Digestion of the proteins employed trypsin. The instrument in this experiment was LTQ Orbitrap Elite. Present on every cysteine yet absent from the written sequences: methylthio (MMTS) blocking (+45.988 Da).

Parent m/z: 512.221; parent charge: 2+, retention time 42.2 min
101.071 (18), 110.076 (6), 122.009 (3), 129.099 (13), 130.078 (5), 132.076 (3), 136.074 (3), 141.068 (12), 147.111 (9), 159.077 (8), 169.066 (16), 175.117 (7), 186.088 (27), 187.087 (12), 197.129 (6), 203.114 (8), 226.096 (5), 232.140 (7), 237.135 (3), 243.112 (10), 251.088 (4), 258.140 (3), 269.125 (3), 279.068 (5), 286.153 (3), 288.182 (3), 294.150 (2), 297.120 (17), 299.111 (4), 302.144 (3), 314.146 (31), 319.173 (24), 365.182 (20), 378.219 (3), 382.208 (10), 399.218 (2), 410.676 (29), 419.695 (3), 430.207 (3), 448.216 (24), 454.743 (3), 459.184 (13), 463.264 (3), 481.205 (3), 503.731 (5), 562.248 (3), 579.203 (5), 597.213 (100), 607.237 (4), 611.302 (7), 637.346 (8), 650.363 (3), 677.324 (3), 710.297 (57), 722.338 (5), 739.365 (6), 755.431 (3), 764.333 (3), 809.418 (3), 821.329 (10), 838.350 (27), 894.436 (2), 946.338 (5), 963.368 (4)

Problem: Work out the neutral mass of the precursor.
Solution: From (m/z − 1.00728) × 2 we get 1022.427 Da.

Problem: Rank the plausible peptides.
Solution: ANQLCESGR - confident

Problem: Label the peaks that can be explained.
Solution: imm(Q) 101.071, y1 175.117, b2 186.088, y2 232.140, a3 286.153, b3-NH3 297.120, y5 2+ 299.111, y3-NH3 302.144, b3 314.146, y3 319.173, y7-H2O 2+ 410.676, y4-H2O 430.207, y4 448.216, y5-H2O 579.203, y5 597.213, y6 710.297, y7-NH3 821.329, y7 838.350

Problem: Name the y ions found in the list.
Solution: y1, y2, y3, y4, y5, y6 and y7.

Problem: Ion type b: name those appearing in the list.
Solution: b2 and b3.